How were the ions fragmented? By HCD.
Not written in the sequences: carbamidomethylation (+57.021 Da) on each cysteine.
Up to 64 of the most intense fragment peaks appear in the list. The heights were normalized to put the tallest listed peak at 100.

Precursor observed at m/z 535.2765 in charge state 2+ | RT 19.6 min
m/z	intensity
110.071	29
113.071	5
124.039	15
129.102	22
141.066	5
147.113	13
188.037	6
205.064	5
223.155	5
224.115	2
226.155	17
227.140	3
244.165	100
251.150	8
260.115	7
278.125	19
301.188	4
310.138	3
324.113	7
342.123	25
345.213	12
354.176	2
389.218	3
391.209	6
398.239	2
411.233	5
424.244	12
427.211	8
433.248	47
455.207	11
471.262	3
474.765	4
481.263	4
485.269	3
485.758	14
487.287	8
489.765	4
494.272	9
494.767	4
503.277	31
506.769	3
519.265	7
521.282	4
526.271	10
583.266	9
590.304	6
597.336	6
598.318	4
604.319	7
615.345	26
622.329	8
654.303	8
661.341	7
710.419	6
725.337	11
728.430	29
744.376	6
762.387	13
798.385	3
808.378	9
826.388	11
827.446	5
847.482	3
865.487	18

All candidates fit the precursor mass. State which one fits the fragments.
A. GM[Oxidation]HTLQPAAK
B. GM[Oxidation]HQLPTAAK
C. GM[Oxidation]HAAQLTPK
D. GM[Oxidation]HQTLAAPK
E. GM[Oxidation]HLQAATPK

GM[Oxidation]HLQAATPK, listed as E.

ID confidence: almost certain
Peak labels: 110.071 is imm H, 129.102 is y1-H2O, 141.066 is b2-CH4SO, 147.113 is y1, 205.064 is b2, 223.155 is int HL-CO, 226.155 is y2-H2O, 227.140 is y2-NH3, 244.165 is y2, 251.150 is int HL, 278.125 is b3-CH4SO, 324.113 is b3-H2O, 342.123 is b3, 345.213 is y3, 391.209 is b4-CH4SO, 398.239 is y4-H2O, 424.244 is y8-H2O^2, 427.211 is a4, 433.248 is y8^2, 455.207 is b4, 474.765 is y9-CH4SO^2, 487.287 is y5, 503.277 is prec-CH4SO^2, 506.769 is y9^2, 519.265 is b5-CH4SO, 526.271 is prec-H2O^2, 583.266 is b5, 590.304 is b6-CH4SO, 597.336 is y6-H2O, 598.318 is y6-NH3, 615.345 is y6, 654.303 is b6, 661.341 is b7-CH4SO, 710.419 is y7-H2O, 725.337 is b7, 728.430 is y7, 762.387 is b8-CH4SO, 808.378 is b8-H2O, 826.388 is b8, 847.482 is y8-H2O, 865.487 is y8